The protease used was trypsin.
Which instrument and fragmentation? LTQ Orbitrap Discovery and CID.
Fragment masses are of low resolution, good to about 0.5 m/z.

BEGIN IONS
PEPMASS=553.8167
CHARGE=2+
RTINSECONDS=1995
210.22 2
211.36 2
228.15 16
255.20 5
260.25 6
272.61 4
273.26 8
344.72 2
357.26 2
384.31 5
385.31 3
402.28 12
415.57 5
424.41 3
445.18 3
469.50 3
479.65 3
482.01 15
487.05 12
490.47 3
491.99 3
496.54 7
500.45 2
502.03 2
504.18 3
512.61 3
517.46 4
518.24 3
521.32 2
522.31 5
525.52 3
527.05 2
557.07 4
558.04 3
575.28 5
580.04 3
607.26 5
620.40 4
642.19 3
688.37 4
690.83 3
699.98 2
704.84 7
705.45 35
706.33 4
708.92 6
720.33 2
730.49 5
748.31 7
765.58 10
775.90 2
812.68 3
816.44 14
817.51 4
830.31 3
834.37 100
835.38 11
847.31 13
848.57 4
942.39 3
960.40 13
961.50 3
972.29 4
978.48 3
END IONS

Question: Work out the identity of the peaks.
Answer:
y2 +IK	260.25
y4 +QV	487.05
y6 +FA	705.45
y7 +E	834.37
y8^2 +K	482.01
b2 +(cam)-SK	273.26
b3 +E	402.28
b5 +FA	620.40
b6 +Q	748.31
b7 +V	847.31
b8 +I	960.40
y6-17	688.37
y7-18	816.44
b2-18	255.20
b7-17	830.31
b8-18	942.39
y6 iso1	706.33
y7 iso1	835.38
b8 iso1	961.50

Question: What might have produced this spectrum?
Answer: (cam)-SKEFAQVIK
P(correct): 0.85
Next best: none of these - 0.15

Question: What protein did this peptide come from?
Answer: Fumarate hydratase, mitochondrial (Fh, P97807), residues 219 to 227.

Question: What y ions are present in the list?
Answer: y2, y4, y6, y7 and y8.